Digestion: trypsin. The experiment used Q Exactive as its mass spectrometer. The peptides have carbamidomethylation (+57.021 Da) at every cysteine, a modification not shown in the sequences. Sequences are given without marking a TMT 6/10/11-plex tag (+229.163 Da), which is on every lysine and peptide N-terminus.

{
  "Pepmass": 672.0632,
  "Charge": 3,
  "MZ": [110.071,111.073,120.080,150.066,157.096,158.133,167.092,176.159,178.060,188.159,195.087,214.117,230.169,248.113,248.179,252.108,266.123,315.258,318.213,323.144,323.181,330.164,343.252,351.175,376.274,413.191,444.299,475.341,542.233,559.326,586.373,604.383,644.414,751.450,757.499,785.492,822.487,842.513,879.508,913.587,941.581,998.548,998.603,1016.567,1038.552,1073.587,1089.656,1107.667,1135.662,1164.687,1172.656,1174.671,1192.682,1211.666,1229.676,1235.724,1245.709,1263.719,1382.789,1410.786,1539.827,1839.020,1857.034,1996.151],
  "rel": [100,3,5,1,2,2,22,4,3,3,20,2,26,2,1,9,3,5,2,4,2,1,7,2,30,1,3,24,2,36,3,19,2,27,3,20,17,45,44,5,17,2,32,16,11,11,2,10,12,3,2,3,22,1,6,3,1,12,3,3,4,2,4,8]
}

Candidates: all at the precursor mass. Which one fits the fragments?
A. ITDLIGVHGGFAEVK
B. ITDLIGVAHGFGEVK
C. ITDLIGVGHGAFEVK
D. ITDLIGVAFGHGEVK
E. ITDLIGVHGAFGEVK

ITDLIGVGHGAFEVK, option C. The number of matched b and y ions is 18 for A, 14 for B, 22 for C, 14 for D and 16 for E.

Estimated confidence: 99%
Ions assigned: imm H = 110.071, imm H iso1 = 111.073, imm F = 120.080, internal GV = 157.096, internal GH-CO = 167.092, internal GH = 195.087, internal GVG = 214.117, tag ion = 230.169, internal GHG = 252.108, internal HGA = 266.123, a1+ = 315.258, internal GHGA = 323.144, internal TDL = 330.164, b1+ = 343.252, internal GVGH = 351.175, y1+ = 376.274, internal HGAF = 413.191, b2+ = 444.299, y2+ = 475.341, b3+ = 559.326, y3-H2O+ = 586.373, y3+ = 604.383, y4+ = 751.450, a5+ = 757.499, b5+ = 785.492, y5+ = 822.487, b6+ = 842.513, y6+ = 879.508, a7+ = 913.587, b7+ = 941.581, y7-H2O+ = 998.548, b8+ = 998.603, y7+ = 1016.567, y8+ = 1073.587, a9+ = 1107.667, b9+ = 1135.662, a10+ = 1164.687, y9+ = 1172.656, b10-H2O+ = 1174.671, b10+ = 1192.682, y10-H2O+ = 1211.666, y10+ = 1229.676, a11+ = 1235.724, b11-H2O+ = 1245.709, b11+ = 1263.719, a12+ = 1382.789, b12+ = 1410.786, b13+ = 1539.827